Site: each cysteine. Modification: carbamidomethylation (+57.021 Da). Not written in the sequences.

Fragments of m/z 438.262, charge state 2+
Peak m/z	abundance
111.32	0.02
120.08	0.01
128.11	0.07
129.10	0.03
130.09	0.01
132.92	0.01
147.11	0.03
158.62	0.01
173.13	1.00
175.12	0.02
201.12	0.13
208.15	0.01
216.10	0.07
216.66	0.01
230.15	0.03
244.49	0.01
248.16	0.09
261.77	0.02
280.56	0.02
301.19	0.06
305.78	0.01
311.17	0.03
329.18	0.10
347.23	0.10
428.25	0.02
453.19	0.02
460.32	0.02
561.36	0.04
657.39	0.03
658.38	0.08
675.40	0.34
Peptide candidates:
1. SINTLVTK [99%]
PTMs: none
Molecular formula: C38H70N10O13
Calculated monoisotopic mass: 874.5124 Da
Explained intensity: 88%
Bonds covered: 6 of 7
Species: Homo sapiens
Precursor neutral mass: 874.509 Da
Stretches of unproven order: S1-I2
Peak assignments: 173.13 a2; 675.40 y6; 201.12 b2; 347.23 y3; 329.18 internal-INT; 248.16 y2; 658.38 y6-NH3; 216.10 internal-NT; 561.36 y5; 129.10 y1-H2O; 147.11 y1; 657.39 y6-H2O; 311.17 internal-INT-H2O; 230.15 y2-H2O; 428.25 internal-NTLV; 460.32 y4; 130.09 y1-NH3

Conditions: The specimen is from Homo sapiens. The technique used to fragment the peptides was HCD.